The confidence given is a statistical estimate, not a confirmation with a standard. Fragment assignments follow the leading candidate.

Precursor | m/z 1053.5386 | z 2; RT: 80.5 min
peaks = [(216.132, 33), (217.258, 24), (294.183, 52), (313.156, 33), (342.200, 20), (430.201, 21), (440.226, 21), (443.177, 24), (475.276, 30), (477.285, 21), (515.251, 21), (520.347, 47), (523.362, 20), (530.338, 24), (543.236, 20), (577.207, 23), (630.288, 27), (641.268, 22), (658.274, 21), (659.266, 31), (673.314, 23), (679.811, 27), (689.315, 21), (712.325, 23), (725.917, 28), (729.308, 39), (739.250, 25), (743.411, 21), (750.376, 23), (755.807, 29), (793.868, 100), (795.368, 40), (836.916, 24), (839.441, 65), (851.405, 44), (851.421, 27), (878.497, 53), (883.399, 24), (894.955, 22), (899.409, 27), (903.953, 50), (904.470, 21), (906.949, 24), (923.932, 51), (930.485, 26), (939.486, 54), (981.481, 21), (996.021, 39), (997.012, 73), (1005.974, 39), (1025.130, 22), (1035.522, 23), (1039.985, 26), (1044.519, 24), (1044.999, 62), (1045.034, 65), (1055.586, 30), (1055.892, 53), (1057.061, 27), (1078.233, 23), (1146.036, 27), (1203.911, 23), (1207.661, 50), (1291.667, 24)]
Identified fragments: y2 +FK at 294.18, y4 +LI at 520.35, y10 at 1207.66, y15²⁺ at 839.44, y16²⁺ +E at 903.95, y17²⁺ +A at 939.49, y18²⁺ +I at 996.02, b5 at 543.24, b6 +D at 658.27, b7 +A at 729.31, b9 +GL at 899.41, b13²⁺ at 679.81, b15²⁺ +LN(+0.98) at 793.87, b17²⁺ +LI at 906.95, y16-H2O²⁺ at 894.96, y17-H2O²⁺ at 930.49, a5 at 515.25, prec-H2O²⁺ at 1044.52, prec-NH3²⁺ at 1045.03, internal-LN(+0.98)L at 342.20
Putative peptide: DIAENDAGLSKDELN(+0.98)LIFK 0.98
Mass error: +4.7 ppm | Explained intensity: 38% | Cleavages seen: 11 of 18 | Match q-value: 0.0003 | Precursor neutral mass: 2105.063 Da | Residues whose order the peaks leave open: G8-L9, S10-E13, L14-N15, F18-K19

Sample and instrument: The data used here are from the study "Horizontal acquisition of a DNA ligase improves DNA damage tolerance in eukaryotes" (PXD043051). This sample is of Adineta vaga origin. Sample details: material: whole animal soluble protein extract. Proteins were cut into peptides with trypsin. Data acquired on timsTOF Pro.